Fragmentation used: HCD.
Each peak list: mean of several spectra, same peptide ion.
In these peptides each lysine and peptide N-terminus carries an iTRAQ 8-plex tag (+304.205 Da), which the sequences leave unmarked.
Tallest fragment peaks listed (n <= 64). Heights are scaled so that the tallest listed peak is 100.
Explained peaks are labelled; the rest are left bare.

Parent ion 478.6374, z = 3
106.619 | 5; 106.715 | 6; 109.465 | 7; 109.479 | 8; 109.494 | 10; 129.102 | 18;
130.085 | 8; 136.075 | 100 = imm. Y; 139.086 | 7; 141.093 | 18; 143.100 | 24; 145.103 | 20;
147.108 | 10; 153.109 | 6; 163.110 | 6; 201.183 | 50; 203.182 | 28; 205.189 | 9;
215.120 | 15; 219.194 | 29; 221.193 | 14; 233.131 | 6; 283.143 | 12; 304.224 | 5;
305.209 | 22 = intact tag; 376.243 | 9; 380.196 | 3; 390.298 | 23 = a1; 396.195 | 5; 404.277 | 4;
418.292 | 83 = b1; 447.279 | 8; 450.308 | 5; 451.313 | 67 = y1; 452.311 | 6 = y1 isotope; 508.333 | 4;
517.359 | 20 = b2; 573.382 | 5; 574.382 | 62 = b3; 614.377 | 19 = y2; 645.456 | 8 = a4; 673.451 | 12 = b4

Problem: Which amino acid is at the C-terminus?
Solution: K (lysine).

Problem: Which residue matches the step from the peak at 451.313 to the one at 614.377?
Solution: Gap: 163.064 | Match: tyrosine (Y) | Residue mass: 163.063

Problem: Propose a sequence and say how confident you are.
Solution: IVGVFYK
Reliability: 99%

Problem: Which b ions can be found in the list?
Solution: b1, b2, b3 and b4.

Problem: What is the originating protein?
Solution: Formate dehydrogenase, chloroplastic/mitochondrial (FDH1, Q9S7E4), residues 38 to 44.

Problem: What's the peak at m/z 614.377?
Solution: The ion y2 gives the peak at m/z 614.377; it corresponds to the last 2 residues (YK), charge 1+.

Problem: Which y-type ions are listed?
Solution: y1 and y2.